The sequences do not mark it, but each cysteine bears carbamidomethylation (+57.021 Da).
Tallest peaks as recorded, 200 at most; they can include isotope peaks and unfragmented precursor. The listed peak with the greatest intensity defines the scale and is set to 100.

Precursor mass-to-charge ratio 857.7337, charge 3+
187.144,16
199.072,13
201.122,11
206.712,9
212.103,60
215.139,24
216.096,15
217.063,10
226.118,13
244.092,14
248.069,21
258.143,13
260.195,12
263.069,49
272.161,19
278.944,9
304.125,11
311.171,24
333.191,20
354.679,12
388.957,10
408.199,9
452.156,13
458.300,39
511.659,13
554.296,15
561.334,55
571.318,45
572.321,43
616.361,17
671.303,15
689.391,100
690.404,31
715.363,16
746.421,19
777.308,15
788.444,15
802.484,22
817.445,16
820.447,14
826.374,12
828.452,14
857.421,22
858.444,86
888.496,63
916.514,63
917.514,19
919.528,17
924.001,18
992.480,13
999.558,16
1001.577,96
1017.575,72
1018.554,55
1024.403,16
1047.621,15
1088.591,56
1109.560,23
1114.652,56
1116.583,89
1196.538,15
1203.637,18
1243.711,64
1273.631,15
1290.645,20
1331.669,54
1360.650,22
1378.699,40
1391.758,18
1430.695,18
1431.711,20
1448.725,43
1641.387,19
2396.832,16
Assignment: SCFGMTEPNVASSDATNIQSSIVR
Posterior probability: 0.99
Other candidates: none in contention
Mods: only the fixed ones
Chemical formula: C105H171N31O40S2
Monoisotopic mass: 2570.1741 Da
Precursor mass error: +2.0 ppm
Matched intensity: 32%
Bonds covered: 12 of 23
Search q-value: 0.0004
Peaks accounted for: [(561.334, "y(5)"), (689.391, "y(6)"), (802.484, "y(7)"), (916.514, "y(8)"), (1017.575, "y(9)"), (1088.591, "y(10)"), (1203.637, "y(11)"), (1290.645, "y(12)"), (1448.725, "y(14)"), (248.069, "b(2)"), (452.156, "b(4)"), (1024.403, "b(9)"), (272.161, "y(5)-H2O++"), (999.558, "y(9)-H2O"), (1273.631, "y(12)-NH3"), (1360.650, "y(13)-NH3"), (1430.695, "y(14)-H2O"), (1431.711, "y(14)-NH3"), (258.143, "int VAS"), (311.171, "int PNV"), (917.514, "y(8) isotope")]

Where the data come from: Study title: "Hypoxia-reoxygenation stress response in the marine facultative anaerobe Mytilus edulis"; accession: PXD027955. The sample was prepared from Mytilus edulis. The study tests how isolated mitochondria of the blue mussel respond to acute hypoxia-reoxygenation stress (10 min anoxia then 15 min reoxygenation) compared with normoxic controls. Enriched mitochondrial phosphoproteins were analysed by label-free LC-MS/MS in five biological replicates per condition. Recorded for this sample: material: digestive gland mitochondria; extract: phosphoprotein enrichment; treatment: hypoxia-reoxygenation (10 min anoxia, 15 min reoxygenation). Enzyme used for proteolysis: trypsin. Instrument of acquisition: Q Exactive.